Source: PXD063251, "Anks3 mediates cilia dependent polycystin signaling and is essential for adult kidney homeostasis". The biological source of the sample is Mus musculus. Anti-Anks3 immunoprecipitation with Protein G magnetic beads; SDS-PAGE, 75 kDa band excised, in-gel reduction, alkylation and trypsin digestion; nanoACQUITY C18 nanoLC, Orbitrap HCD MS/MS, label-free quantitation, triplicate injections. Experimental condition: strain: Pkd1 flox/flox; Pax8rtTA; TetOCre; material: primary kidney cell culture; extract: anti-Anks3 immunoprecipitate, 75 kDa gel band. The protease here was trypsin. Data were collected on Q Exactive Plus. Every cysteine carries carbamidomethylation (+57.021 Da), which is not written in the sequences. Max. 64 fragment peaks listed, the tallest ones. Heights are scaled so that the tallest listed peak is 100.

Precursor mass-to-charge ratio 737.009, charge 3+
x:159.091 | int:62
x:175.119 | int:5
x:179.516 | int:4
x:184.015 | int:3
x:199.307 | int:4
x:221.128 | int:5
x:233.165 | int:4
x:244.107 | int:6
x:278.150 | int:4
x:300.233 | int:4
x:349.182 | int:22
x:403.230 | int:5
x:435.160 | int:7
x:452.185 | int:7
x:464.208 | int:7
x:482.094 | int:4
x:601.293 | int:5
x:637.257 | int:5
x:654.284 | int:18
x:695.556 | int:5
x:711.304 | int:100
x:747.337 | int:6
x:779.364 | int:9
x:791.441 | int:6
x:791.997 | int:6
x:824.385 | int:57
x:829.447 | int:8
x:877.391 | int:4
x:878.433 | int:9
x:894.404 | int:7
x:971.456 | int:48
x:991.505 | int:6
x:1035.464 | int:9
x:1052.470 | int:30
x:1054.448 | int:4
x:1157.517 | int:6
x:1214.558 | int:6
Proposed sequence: QGHEPPTFTGWFLGW(+3.99)DSSR (fairly confident)
PTMs: oxidation to kynurenine on W15; Formula: C101H137N27O30; Calculated mass: 2208.0025 Da; Backbone bonds with an ion: 12 of 18; Protein match: Scinderin (Scin, Q60604); Taxon: Mus musculus; Order not fixed by the main ion series: Q1-E4, P5-T7
Assigned peaks: imm W 159.091, y1 175.119, GW internal 244.107, y3 349.182, b4-NH3 435.160, b4 452.185, y4 464.208, PPTFTG internal 601.293, y5-NH3 637.257, y5 654.284, y6 711.304, b7 747.337, y7 824.385, b8-NH3 877.391, b8 894.404, y8 971.456, b10-NH3 1035.464, b10 1052.470, y9 1157.517, y10 1214.558